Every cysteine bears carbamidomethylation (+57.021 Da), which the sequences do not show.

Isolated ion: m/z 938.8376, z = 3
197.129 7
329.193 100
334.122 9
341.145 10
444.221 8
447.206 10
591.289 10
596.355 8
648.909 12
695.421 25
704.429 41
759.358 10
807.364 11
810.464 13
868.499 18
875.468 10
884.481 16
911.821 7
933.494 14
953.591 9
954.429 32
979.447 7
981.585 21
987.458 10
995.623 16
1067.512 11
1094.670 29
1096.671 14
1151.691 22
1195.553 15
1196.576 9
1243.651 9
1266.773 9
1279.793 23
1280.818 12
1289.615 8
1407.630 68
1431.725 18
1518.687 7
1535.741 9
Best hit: GRLNVLTNILGKQPDQIFSEFDGPR (very high)
Chemical formula: C125H200N36O38; Monoisotopic mass: 2813.4824 Da; Error: +3.0 ppm; Share of listed intensity explained: 59%; Bonds covered: 13 of 24; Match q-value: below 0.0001; Protein match: oxoglutarate dehydrogenase (succinyl-transferring) (sucA, Q1CZK3); Order not shown by the fragments: G1-N8, P14-D15, S19-E20, G23-R25
Fragment assignments:
- y3, 329.193
- b13 2+, 704.429
- y8, 954.429
- b10, 1094.670
- b13-H2O 2+, 695.421
- b12, 1279.793
- b11, 1151.691
- b9, 981.585
- b8, 868.499
- b15 2+, 810.464
- y7, 807.364
- y9, 1067.512
- y5, 591.289
- y13-H2O 2+, 759.358
- QPD internal, 341.145
- b22 2+, 1243.651
- a9, 953.591
- y4, 444.221
- y13-NH3, 1518.687

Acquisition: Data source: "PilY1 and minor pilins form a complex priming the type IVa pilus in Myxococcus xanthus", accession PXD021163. The sample derives from Myxococcus xanthus DK 1622. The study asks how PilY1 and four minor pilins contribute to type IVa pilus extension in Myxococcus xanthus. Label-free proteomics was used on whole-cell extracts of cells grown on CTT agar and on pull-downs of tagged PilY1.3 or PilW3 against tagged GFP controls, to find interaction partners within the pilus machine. Experimental condition: strain: DK1622 derivative. The digesting enzyme was trypsin. Mass spectrometer: Q Exactive.